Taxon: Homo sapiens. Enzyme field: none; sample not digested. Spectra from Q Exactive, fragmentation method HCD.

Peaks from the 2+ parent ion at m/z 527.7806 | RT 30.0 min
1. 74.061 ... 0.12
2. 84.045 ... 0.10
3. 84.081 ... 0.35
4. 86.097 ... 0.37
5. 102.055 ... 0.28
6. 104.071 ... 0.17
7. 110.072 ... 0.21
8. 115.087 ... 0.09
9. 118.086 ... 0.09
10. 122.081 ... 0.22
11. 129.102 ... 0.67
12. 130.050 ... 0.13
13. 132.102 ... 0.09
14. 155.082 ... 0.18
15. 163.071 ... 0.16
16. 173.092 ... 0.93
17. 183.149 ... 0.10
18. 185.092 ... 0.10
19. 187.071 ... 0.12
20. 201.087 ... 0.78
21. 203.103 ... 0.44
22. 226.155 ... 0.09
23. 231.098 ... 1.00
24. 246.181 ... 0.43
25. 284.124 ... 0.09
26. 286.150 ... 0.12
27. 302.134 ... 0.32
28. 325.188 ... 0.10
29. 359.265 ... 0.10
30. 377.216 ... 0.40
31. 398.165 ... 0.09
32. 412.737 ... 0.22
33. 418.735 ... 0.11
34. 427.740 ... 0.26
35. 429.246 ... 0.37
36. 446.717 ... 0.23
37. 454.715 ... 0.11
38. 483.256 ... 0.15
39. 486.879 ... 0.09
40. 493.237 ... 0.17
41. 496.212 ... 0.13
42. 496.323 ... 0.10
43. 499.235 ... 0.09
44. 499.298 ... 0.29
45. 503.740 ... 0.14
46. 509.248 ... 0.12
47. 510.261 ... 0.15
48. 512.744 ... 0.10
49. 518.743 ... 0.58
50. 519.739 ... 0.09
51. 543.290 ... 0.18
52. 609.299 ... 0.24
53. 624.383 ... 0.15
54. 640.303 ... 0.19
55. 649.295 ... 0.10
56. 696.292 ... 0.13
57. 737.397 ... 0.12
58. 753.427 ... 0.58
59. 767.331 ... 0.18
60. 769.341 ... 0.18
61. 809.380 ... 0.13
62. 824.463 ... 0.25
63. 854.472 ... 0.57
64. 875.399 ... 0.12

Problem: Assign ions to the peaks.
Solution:
118.086  y1
246.181  y2
359.265  y3
496.323  y4
624.383  y5
753.427  y6
377.216  y6^2
854.472  y7
427.740  y7^2
201.087  b2
302.134  b3
696.292  b6
809.380  b7
418.735  y7-H2O^2
483.256  y8-H2O^2
284.124  b3-H2O
173.092  a2
496.212  internal TEQH
74.061  Imm-T
84.045  Imm-E-H2O
84.081  Imm-K-NH3
86.097  Imm-L/I
102.055  Imm-E
110.072  Imm-H

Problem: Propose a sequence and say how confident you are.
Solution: AETEQHIKV
Probability: 0.99

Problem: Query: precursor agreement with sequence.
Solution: The computed m/z is 527.7800; the error is therefore +1.1 ppm.